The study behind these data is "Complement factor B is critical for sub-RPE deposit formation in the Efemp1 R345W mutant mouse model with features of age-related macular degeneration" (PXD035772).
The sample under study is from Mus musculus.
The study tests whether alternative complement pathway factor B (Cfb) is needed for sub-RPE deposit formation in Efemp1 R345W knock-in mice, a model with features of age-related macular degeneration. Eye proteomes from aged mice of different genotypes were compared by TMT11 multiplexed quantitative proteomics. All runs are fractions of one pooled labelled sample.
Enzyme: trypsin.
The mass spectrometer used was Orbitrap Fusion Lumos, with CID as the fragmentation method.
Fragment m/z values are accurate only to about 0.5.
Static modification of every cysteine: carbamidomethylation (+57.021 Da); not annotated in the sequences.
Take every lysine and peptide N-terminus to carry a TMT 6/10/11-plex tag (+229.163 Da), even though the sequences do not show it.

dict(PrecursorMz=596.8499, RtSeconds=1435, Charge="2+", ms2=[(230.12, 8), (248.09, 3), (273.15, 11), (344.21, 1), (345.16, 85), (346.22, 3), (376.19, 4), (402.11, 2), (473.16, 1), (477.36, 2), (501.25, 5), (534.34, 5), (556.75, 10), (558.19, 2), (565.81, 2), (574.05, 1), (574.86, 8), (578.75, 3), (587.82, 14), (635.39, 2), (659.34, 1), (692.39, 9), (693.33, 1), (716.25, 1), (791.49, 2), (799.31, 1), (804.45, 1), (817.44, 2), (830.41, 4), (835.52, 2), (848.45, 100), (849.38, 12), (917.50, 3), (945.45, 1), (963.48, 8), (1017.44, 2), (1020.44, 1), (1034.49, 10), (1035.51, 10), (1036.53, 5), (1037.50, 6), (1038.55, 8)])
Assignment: N(deam)GVGTGTK
Confidence in the match: 98%
Molecular formula: C45[13C]8H91N11[15N]2O17 | Theoretical neutral mass: 1191.6865 Da | Error: -1.0 ppm | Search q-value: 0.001 | Protein match: ABI family member 3 binding protein (Abi3bp, A0A338P6S8) | Protein positions: 1226-1233 | Residues the ladder does not order: none
Fragment ions:
345.16,b1
376.19,y1
402.11,b2
477.36,y2
501.25,b3
534.34,y3
587.82,parent-H2O++
635.39,y4
659.34,b5
692.39,y5
693.33,y5 isotope
817.44,b7
830.41,y7-H2O
848.45,y7
849.38,y7 isotope